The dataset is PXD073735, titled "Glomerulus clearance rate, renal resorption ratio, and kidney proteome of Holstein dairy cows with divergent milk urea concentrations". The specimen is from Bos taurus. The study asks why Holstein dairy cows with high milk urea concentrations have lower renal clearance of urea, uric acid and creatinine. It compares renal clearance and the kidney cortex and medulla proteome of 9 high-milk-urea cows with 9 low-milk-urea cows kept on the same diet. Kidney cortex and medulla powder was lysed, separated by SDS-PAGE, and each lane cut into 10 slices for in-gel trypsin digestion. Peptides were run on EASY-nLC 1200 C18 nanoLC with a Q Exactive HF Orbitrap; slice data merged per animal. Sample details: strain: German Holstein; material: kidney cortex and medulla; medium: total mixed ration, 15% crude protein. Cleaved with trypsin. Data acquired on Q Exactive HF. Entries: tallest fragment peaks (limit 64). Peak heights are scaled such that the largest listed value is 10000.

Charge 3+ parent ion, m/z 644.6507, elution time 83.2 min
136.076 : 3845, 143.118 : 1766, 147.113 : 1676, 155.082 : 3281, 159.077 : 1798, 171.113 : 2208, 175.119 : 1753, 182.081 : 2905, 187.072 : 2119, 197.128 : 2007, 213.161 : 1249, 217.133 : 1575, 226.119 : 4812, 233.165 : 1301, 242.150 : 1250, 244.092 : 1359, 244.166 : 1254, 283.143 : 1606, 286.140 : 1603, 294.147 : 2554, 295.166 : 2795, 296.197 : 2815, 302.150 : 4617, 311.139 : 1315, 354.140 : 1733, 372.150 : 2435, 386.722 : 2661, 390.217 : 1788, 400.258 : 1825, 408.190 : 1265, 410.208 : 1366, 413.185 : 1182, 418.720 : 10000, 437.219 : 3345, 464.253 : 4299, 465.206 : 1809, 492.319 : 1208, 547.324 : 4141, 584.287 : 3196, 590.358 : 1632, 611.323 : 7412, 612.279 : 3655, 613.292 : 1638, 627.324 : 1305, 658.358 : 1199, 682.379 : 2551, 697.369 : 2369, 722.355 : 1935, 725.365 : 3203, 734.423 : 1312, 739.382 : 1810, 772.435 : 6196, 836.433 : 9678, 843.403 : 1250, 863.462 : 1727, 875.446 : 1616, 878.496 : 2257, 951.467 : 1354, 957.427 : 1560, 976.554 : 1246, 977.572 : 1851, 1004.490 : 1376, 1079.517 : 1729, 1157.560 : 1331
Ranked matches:
* GPFYFIQGADPQFGLM[Oxidation]K 99%
Formula: C92H130N20O24S; Calculated monoisotopic mass: 1930.9288 Da; Share of listed intensity explained: 67%; Backbone bonds with an ion: 12 of 16; Protein match: Serine/threonine-protein phosphatase CPPED1 (CPPED1, Q58DC0); Species: Bos taurus; Residues the ladder does not order: G1-P2, Y4-F5, G8-A9, G14-L15
Explained peaks: 147.113 is y1, 294.147 is y2, 464.253 is y4, 611.323 is y5, 739.382 is y6, 836.433 is y7, 418.720 is y7++, 951.467 is y8, 1079.517 is y10, 155.082 is b2, 302.150 is b3, 612.279 is b5, 725.365 is b6, 400.258 is y4-CH4SO, 547.324 is y5-CH4SO, 722.355 is y6-NH3, 772.435 is y7-CH4SO, 386.722 is y7-CH4SO++, 410.208 is y7-NH3++, 1004.490 is y9-H2O, 584.287 is a5, 697.369 is a6, 143.118 is internal-GL-CO, 159.077 is internal-AD-CO, 171.113 is internal-GL, 187.072 is internal-AD, 226.119 is internal-PQ, 242.150 is internal-IQ, 244.092 is internal-GAD, 283.143 is internal-FY-CO, 311.139 is internal-FY, 372.150 is internal-QGAD, 408.190 is internal-PFY, 136.076 is imm(Y)